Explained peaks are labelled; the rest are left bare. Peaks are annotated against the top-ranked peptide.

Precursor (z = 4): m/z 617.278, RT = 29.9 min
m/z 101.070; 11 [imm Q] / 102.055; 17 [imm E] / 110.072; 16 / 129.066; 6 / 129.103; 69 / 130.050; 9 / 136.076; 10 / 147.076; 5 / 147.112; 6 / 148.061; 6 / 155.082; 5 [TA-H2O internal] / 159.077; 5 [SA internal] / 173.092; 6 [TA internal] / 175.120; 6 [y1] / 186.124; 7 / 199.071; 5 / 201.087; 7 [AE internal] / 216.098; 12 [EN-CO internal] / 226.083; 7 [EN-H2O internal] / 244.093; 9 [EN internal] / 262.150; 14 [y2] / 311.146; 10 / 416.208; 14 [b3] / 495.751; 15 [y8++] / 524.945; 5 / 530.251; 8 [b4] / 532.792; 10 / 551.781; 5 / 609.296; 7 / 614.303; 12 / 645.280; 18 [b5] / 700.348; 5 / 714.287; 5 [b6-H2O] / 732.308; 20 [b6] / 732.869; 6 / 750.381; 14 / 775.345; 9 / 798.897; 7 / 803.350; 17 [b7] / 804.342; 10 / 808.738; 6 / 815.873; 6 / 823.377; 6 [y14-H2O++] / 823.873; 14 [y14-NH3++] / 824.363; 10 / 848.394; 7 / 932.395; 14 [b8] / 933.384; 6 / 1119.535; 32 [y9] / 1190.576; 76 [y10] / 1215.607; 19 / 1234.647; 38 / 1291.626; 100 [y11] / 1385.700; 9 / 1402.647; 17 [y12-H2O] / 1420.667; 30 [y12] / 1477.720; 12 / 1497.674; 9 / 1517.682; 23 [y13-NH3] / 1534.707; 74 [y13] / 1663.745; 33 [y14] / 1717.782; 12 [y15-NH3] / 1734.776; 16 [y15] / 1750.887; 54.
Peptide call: RMQNDSAENETAEGEEKRESR (confidence 99%)
PTMs: none
Bonds covered: 13 of 20
Protein match: Caldesmon 1 (Cald1, E9QA15)
Residues: 136-156
Protein's organism: Mus musculus
Order not fixed by the main ion series: R1-Q3, G14-E19

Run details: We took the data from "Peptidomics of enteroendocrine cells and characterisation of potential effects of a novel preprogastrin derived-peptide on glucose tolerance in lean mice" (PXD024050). The biological source of the sample is Mus musculus. The spectra come from peptides that were not subjected to protease digestion. Source instrument: Q Exactive.